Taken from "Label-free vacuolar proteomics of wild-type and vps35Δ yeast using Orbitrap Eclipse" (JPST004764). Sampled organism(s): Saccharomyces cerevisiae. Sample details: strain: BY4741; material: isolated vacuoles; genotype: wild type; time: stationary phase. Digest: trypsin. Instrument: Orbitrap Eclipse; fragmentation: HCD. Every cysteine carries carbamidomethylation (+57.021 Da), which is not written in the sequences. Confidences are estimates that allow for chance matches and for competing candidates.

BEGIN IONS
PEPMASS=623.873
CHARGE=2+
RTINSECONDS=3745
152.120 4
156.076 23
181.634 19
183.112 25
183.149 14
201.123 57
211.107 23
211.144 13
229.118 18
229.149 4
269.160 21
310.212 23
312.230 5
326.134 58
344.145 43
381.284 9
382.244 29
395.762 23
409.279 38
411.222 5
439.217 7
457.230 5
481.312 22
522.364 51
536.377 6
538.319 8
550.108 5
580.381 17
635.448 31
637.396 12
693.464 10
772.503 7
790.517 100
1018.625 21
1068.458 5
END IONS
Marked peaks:
156.076  y1 +H
269.160  y2 +L
382.244  y3 +I
481.312  y4 +V
580.381  y5 +V
693.464  y6 +L
790.517  y7 +P
395.762  y7^2+
1018.625  y9 +DL
229.118  b2 +EV
344.145  b3 +D
457.230  b4 +L
211.107  b2-H2O
326.134  b3-H2O
439.217  b4-H2O
201.123  a2
183.149  int. LP-CO
211.144  int. LP
310.212  int. PLV
312.230  int. LVV
409.279  int. PLVV
522.364  int. PLVVI
635.448  int. PLVVIL
Best match: EVDLPLVVILH
Match confidence: 0.99
Modifications: none
Formula: C59H99N13O16
Protein's organism: Saccharomyces cerevisiae
Termini: one end was not made by the enzyme
Order not shown by the fragments: E1-V2